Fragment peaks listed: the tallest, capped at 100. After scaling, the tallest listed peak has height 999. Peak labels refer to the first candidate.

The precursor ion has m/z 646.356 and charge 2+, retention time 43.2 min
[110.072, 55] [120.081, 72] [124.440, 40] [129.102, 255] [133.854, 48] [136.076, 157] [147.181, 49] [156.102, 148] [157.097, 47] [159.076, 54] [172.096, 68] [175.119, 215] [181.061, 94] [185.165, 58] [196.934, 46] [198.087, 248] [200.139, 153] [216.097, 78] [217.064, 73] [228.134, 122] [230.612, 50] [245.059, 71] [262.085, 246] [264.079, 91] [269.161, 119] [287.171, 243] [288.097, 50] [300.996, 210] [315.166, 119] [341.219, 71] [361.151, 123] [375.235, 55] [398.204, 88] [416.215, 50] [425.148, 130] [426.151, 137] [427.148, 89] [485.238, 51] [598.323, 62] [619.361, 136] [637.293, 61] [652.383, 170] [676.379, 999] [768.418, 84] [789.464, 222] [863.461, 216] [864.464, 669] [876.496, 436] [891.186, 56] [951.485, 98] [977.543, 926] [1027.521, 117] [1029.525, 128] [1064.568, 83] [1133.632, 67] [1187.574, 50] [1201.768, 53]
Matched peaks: 175.119: y1 +R; 375.235: y2 +K(lac); 619.361: y4 +LM; 676.379: y5 +G; 789.464: y6 +I; 876.496: y7 +S; 977.543: y8 +T; 1133.632: y10 +GV; 159.076: b2 +GT; 216.097: b3 +G; 315.166: b4 +V; 416.215: b5 +T; 198.087: b3-H2O; 398.204: b5-H2O; 485.238: b6-H2O; 598.323: b7-H2O; 768.418: b9-H2O; 287.171: a4; 129.102: internal GV-CO; 157.097: internal GV
Best hit: GTGVTSIGLMK(lac)R - fairly high, 90%
Formula: C54H98N16O18S
Calculated monoisotopic mass: 1290.6966 Da
Share of listed intensity explained: 51%
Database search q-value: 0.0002
Order not shown by the fragments: G1-T2, L9-M10

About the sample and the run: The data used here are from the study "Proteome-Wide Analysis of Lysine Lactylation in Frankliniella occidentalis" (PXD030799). The sample was sourced from Frankliniella sp. BIOUG14947-G11. The digest was prepared with trypsin. The fragmentation method was HCD, and the measurements were made on Q Exactive HF.